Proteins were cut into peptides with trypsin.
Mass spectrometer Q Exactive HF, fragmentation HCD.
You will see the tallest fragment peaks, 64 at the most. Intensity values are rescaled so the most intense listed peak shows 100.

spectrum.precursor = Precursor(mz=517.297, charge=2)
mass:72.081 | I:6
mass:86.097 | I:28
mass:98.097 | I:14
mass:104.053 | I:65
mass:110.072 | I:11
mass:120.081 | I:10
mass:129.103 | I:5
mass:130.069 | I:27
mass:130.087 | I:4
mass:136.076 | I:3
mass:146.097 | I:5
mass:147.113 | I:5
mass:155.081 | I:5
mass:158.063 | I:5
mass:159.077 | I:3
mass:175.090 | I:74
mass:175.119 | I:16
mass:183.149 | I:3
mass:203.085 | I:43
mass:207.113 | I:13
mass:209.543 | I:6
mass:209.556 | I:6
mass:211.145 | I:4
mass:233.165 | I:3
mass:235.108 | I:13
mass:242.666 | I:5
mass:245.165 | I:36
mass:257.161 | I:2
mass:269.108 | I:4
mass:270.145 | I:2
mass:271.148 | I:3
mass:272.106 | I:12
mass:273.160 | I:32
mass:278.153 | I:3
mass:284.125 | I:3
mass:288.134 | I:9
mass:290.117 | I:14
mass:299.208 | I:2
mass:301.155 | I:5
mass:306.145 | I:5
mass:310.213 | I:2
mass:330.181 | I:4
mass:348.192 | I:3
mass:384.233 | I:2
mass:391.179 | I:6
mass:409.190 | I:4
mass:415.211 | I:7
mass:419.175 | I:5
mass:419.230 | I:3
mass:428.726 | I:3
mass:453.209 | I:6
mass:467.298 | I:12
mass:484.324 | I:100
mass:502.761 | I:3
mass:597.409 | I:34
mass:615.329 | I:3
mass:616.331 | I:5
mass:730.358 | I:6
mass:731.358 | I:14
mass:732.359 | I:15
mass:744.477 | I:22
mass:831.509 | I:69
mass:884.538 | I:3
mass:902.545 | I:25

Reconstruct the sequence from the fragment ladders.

The precursor at m/z 517.297 with charge 2+ has a neutral mass of 1032.579 Da.

y series (read from the C-terminus; start 19.018, water plus a proton):
y1 175.119: +156.101 = R
y(n) 484.324: +309.205 = an unassigned stretch
y(n) 597.409: +113.085 = L/I
y(n) 744.477: +147.068 = F
y(n) 831.509: +87.032 = S
y(n) 902.545: +71.036 = A
The gap from the last y ion to the whole peptide (MH+) is 131.04, which corresponds to M

b series, read from the N-terminus, starting from a proton (1.007):
b2 203.085: +202.078 = perhaps A + M, or D + S, or T + T (order unknown)
b3 290.117: +87.032 = S

What the steps support is MASFL<gap 309.205>R; they leave the rest open. Leu and Ile weigh the same, so both are written L.

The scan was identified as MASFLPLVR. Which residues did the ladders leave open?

The gap of 309.205 is PLV, calculated 309.205.
Whole peptide: calculated 1032.579 Da, measured 1032.579.

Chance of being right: 0.99
Annotated peaks: 72.081 is imm. V | 86.097 is imm. L/I | 104.053 is imm. M | 120.081 is imm. F | 159.077 is int(AS) | 175.090 is a2+ | 175.119 is y1+ | 183.149 is int(LP-CO) | 203.085 is b2+ | 207.113 is int(SF-CO) | 211.145 is int(LP) | 235.108 is int(SF) | 242.666 is y4++ | 257.161 is y2-NH3+ | 272.106 is b3-H2O+ | 288.134 is int(ASF-H2O) | 290.117 is b3+ | 299.208 is y5++ | 306.145 is int(ASF) | 310.213 is int(PLV) | 330.181 is int(SFL-H2O) | 348.192 is int(SFL) | 419.175 is b4-H2O+ | 419.230 is int(ASFL) | 467.298 is y4-NH3+ | 484.324 is y4+ | 597.409 is y5+ | 744.477 is y6+ | 831.509 is y7+ | 884.538 is y8-H2O+ | 902.545 is y8+